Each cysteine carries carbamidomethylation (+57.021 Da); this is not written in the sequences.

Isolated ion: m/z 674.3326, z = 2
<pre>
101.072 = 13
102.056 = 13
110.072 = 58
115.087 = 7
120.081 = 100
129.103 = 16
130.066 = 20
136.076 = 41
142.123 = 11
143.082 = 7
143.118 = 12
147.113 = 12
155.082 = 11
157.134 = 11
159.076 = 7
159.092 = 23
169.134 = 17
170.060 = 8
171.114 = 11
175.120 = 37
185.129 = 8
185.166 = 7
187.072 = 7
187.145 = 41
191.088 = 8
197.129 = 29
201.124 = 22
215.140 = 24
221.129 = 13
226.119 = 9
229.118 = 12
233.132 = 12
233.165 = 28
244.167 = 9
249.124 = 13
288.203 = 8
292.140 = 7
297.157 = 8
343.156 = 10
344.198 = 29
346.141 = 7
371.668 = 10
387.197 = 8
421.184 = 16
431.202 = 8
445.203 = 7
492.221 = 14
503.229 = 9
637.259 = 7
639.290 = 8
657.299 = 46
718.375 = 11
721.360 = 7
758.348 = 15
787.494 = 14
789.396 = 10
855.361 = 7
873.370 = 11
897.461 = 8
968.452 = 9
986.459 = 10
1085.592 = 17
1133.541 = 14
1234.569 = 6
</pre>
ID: ITFIDTPGHEAF
How sure: very strong
Chemical formula: C63H90N14O19 | Theoretical neutral mass: 1346.6507 Da | Precursor mass error: -0.0 ppm | Cleavages seen: 7 of 11 | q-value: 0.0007 | From protein: Translation initiation factor IF-2 (infB, A0ABY3YYQ4) | Position in protein: 565-576 | Species: Streptomyces rimosus
Annotation:
* 120.081 = imm(F)
* 110.072 = imm(H)
* 657.299 = y6
* 187.145 = a2
* 344.198 = b3-H2O
* 197.129 = b2-H2O
* 215.140 = b2
* 201.124 = internal ID-CO
* 421.184 = internal PGHE
* 758.348 = y7
* 492.221 = internal PGHEA
* 1133.541 = y10
* 102.056 = imm(E)
* 249.124 = internal TF
* 221.129 = internal TF-CO
* 229.118 = internal ID
* 873.370 = y8
* 155.082 = internal PG
* 986.459 = y9
* 503.229 = y4
* 968.452 = y9-H2O
* 639.290 = y6-H2O
* 855.361 = y8-H2O
* 292.140 = internal PGH
* 1234.569 = y11

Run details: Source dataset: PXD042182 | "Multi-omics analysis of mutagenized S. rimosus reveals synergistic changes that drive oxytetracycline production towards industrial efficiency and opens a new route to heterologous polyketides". Organism(s): Streptomyces rimosus subsp. rimosus. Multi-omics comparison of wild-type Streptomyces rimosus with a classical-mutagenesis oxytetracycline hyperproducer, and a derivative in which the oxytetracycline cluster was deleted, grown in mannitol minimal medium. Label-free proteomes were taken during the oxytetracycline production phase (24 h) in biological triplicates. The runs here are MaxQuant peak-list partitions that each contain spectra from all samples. Conditions of this sample: material: cells. The digestion used trypsin. Mass spectrometer: Q Exactive HF. Where isotope peaks gave a fragment's charge, it was converted to its singly charged m/z.